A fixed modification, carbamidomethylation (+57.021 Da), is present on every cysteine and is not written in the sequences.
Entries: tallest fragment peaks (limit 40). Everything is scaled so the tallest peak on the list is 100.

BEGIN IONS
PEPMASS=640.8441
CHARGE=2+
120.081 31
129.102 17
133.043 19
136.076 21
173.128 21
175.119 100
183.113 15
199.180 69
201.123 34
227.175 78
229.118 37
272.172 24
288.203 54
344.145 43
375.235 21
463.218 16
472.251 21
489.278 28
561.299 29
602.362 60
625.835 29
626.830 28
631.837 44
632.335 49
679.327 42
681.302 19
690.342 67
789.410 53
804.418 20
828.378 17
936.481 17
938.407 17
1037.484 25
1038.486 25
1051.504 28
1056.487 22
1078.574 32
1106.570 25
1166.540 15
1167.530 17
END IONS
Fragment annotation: SI-CO internal 173.128, y1 175.119, SI-H2O internal 183.113, a2 199.180, SI internal 201.123, b2 227.175, DI internal 229.118, y2 288.203, y3 375.235, y4-NH3 472.251, y4 489.278, y5 602.362, precursor-H2O++ 631.837, precursor-NH3++ 632.335, b6 679.327, y7 804.418, y9-NH3 1037.484, y9-NH3 isotope 1038.486, a10 1078.574, b10 1106.570
Best hit: LLVESDINSIR + a sodium ion in place of a proton (+21.982 Da) (site open), strong, 90%
From protein: Keratin, type I cuticular Ha4 (KRT34, O76011)
Location: 153-163

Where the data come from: Taxon: Homo sapiens. Experimental condition: material: laser-microdissected glomeruli from FFPE kidney allograft biopsy. The proteins underwent trypsin digestion. Recorded on Orbitrap Fusion Lumos.